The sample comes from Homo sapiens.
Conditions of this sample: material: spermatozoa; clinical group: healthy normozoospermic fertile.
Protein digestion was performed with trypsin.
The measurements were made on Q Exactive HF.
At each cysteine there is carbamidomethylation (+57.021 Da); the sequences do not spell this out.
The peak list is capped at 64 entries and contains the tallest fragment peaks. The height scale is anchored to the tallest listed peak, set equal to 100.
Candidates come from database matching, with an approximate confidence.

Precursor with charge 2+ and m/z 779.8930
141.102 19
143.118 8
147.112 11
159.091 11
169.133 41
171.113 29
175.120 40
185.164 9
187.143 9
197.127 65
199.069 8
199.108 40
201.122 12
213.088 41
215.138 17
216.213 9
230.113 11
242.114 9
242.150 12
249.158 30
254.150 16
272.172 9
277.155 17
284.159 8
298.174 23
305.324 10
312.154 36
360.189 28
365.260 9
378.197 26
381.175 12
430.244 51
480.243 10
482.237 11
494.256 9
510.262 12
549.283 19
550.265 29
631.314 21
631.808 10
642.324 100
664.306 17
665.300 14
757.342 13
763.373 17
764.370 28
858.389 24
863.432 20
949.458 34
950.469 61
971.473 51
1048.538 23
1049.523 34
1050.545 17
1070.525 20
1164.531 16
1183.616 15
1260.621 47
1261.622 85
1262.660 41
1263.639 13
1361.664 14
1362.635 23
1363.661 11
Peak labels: no ion series assigned
Best candidate: no peptide assigned